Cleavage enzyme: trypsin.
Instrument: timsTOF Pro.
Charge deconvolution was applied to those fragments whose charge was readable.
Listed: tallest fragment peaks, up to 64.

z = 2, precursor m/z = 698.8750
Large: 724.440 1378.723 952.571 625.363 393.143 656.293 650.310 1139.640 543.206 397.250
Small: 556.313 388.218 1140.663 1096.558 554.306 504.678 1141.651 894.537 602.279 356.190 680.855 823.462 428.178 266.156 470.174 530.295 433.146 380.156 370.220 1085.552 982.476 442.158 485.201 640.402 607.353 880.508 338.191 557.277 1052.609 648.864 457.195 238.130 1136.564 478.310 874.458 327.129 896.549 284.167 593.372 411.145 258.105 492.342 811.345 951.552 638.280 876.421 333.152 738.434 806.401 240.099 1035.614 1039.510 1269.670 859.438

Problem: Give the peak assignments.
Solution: y2 at 284.167; y3 at 397.250; y5 at 625.363; y6 at 724.440; y8 at 894.537; y9 at 951.552; y10 at 1052.609; y11 at 1139.640; b2 at 258.105; y4-H2O at 478.310; y5-H2O at 607.353; b2-H2O at 240.099; b3-H2O at 327.129; b4-H2O at 428.178; b5-H2O at 485.201; b6-NH3 at 543.206; b7-NH3 at 656.293; b10-H2O at 982.476; b11-NH3 at 1096.558

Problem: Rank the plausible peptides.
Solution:
1) QESTGGIVEVLHK 99%

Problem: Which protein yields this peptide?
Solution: Peroxisomal multifunctional enzyme type 2 (Hsd17b4, P51660), residues 289 to 301.